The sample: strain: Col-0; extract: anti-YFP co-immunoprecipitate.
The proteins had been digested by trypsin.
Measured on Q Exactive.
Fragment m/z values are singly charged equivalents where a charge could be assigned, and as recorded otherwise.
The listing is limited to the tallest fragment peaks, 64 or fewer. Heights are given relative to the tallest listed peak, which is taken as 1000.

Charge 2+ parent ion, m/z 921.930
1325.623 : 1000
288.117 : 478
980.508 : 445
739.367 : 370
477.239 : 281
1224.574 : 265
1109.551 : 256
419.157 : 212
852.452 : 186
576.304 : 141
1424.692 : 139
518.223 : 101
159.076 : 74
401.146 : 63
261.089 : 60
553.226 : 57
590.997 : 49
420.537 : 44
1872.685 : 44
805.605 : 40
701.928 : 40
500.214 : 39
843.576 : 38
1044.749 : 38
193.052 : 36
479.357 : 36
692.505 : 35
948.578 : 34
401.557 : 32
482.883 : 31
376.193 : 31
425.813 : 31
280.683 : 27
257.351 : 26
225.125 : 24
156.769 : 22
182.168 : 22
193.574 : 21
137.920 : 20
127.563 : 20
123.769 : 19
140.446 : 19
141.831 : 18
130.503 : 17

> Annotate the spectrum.
y12 1325.623, b3 288.117, y9 980.508, y6 739.367, y4 477.239, y11 1224.574, y10 1109.551, b4 419.157, y7 852.452, y5 576.304, y13 1424.692, b5 518.223, b2 159.076, b4-H2O 401.146, internal-EM 261.089, b5-H2O 500.214, y3 376.193

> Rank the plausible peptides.
SAEMVTDEGAIYVTSNR
Confidence: 99%
Also possible: none

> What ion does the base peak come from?
m/z 1325.623: y12, the last 12 residues (TDEGAIYVTSNR), charge 1+.